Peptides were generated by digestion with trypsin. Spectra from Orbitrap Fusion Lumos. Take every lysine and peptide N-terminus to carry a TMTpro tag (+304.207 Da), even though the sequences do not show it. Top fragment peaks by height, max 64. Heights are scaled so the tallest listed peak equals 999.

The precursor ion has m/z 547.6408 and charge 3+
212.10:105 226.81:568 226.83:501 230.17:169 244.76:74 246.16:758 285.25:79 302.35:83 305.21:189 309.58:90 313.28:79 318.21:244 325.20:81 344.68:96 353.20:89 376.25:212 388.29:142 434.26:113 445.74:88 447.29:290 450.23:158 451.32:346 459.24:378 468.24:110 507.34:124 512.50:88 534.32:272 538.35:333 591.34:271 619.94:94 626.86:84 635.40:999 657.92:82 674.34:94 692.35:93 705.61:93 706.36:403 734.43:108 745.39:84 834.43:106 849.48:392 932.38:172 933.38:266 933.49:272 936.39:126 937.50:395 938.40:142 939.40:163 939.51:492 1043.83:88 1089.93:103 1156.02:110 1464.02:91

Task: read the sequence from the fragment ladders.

With a charge of 3+, the precursor at m/z 547.6408 amounts to 1639.901 Da as a neutral molecule.

y ladder (C-terminus first), start = water + proton (19.018):
y1 451.32: +432.30 = K(+304.21)
y2 538.35: +87.03 = S
y3 635.40: +97.05 = P
Difference between MH+ and the last y ion: 1005.51 = an open gap

From the N-terminus, the b series, with one proton (1.007) as its origin:
b1 376.25: +375.24 = A with the terminal +304.21
b2 447.29: +71.04 = A
b3 534.32: +87.03 = S
b4 591.34: +57.02 = G
b5 706.36: +115.02 = D
b6 834.43: +128.07 = Q

b 834.43 plus y 635.40 differs from the neutral mass plus two protons by 172.09 = perhaps A + T (order unknown)

Result: AASGDQ[gap 172.09]PSK, incomplete where a mass is shown.

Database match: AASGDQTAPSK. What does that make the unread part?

172.09: TA, 172.085 by calculation
The peptide's calculated mass is 1639.903 Da.

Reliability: very high
Assigned peaks:
| m/z | ion |
|---|---|
| 451.32 | y1 |
| 538.35 | y2 |
| 635.40 | y3 |
| 318.21 | y3 2+ |
| 376.25 | b1 |
| 447.29 | b2 |
| 534.32 | b3 |
| 591.34 | b4 |
| 706.36 | b5 |
| 834.43 | b6 |
| 305.21 | tag ion |